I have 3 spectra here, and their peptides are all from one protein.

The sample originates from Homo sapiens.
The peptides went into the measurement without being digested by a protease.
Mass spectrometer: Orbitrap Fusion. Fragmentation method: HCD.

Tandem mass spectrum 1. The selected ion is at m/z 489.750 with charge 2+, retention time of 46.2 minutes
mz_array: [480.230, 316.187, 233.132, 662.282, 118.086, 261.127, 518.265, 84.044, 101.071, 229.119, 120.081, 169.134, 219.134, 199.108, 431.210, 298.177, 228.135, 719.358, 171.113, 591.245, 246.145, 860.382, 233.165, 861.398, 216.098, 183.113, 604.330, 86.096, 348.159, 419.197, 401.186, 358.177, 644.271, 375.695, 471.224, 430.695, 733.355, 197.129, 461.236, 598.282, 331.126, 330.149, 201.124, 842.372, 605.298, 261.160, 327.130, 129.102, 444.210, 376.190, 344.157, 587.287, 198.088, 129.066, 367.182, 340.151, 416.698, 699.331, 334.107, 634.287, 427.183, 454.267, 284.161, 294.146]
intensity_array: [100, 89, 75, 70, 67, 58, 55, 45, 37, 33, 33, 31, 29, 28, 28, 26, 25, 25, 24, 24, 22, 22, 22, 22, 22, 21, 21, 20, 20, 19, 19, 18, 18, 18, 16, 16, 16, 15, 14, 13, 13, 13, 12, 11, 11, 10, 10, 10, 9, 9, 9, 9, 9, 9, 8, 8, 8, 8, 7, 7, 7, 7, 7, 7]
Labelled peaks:
118.086 y1
246.145 y2
461.236 y4
261.127 b2
348.159 b3
419.197 b4
518.265 b5
605.298 b6
733.355 b7
228.135 y2-H2O
229.119 y2-NH3
444.210 y4-NH3
197.129 b2-CH4SO
284.161 b3-CH4SO
330.149 b3-H2O
401.186 b4-H2O
454.267 b5-CH4SO
587.287 b6-H2O
233.132 a2
344.157 int SQQ
84.044 Q-NH3 immonium
86.096 L/I immonium
101.071 Q immonium
Interpretation: M[Oxidation]LSAVSQQV
Estimated probability: 99%
Likely interfering peptide: M[Oxidation]LSQDAPTV, 2+, precursor 489.23. Ions: y2 219.134, y3 316.187, b5 591.245, b6 662.282, b8 860.382

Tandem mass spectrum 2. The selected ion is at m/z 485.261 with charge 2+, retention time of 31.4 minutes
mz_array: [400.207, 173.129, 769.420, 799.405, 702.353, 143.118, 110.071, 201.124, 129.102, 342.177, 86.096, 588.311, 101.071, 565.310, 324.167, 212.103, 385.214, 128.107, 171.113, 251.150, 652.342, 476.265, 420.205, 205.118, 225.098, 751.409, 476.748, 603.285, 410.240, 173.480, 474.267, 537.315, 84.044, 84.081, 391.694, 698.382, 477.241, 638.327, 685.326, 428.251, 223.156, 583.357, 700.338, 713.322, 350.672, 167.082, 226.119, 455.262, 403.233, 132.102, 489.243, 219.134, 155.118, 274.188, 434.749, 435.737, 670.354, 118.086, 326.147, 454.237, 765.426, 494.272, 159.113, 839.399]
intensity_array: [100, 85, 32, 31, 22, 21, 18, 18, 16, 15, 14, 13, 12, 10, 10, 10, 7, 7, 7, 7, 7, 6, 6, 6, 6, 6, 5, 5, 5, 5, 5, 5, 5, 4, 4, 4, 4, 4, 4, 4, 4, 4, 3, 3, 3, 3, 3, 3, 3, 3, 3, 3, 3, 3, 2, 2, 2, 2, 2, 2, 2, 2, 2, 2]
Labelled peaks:
118.086 y1
274.188 y2
403.233 y3
474.267 y4
588.311 y5
702.353 y6
799.405 y7
400.207 y7²⁺
171.113 b2
685.326 y6-NH3
391.694 y7-NH3²⁺
143.118 a2
476.748 parent-NH3²⁺
326.147 int PNN
84.044 E-H2O immonium
86.096 L/I immonium
Interpretation: GLPNNAERV
Estimated probability: 99%
Likely interfering peptide: TVADKIHSV, 2+, precursor 485.27. Ions: b2 201.124, y2 205.118, y3 342.177, y4 455.262, y5 583.357, y6 698.382, b7 765.426, y7 769.420

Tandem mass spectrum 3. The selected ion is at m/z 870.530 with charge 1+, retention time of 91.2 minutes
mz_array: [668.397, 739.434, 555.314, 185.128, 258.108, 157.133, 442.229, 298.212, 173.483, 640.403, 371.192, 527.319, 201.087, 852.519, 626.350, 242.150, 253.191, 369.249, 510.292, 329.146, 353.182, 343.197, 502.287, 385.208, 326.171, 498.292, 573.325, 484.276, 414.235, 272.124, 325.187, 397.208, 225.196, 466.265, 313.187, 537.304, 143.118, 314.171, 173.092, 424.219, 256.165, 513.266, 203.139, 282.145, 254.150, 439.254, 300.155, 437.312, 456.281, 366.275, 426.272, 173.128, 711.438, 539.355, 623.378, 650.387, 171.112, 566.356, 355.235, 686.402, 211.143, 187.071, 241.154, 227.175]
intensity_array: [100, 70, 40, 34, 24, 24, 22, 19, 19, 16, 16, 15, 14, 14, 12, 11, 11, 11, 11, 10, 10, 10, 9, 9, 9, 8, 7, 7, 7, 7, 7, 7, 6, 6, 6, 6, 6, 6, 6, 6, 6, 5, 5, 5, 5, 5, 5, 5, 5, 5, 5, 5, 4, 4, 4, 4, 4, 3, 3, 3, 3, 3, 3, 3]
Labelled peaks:
203.139 y2
502.287 y5
573.325 y6
686.402 y7
185.128 b2
298.212 b3
369.249 b4
498.292 b5
555.314 b6
668.397 b7
739.434 b8
355.235 y4-H2O
484.276 y5-H2O
537.304 b6-H2O
650.387 b7-H2O
157.133 a2
527.319 a6
640.403 a7
711.438 a8
852.519 parent-H2O
143.118 int GI-CO
171.112 int GI
173.092 int AE-CO
187.071 int EG
201.087 int AE
227.175 int LI
242.150 int GIA
258.108 int AEG
282.145 int EGI-H2O
300.155 int EGI
314.171 int IAE
371.192 int IAEG
Interpretation: ALIAEGIAL
Estimated probability: 99%

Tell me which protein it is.
Cytoplasmic dynein 1 heavy chain 1 (DYNC1H1, Q14204).